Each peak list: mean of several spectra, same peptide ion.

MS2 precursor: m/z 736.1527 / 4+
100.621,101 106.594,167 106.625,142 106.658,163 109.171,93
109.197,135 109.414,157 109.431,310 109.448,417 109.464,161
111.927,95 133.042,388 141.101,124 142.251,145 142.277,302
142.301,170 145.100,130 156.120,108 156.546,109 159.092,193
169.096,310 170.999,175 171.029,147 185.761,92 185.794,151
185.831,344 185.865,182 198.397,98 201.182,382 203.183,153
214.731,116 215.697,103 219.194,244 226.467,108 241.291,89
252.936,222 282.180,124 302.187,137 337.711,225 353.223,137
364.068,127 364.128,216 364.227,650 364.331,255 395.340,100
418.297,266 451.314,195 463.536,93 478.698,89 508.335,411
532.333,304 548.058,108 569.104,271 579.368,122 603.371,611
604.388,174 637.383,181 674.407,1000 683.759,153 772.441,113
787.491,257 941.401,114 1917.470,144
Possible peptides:
  [iTRAQ8plex]-LNAAIC[Carbamidomethyl]C[Carbamidomethyl]APALAFGTWGLLEGK[iTRAQ8plex] (probable)
Modified residues: an iTRAQ 8-plex tag on the N-terminus, carbamidomethylation on C6, carbamidomethylation on C7 and an iTRAQ 8-plex tag on K22
Formula: C119[13C]14H213N33[15N]2O35S2
Explained intensity: 29%
Bonds covered: 7 of 21
Organism: Arabidopsis thaliana
Residues whose order the peaks leave open: C6-E20
Marked peaks:
m/z 674.407: b4+
m/z 603.371: b3+
m/z 508.335: y2+
m/z 133.042: imm. C(cam)
m/z 532.333: b2+
m/z 418.297: b1+
m/z 787.491: b5+
m/z 451.314: y1+
m/z 159.092: imm. W
m/z 282.180: internal-PAL

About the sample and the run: Organism: Arabidopsis thaliana. Acquired with HCD fragmentation.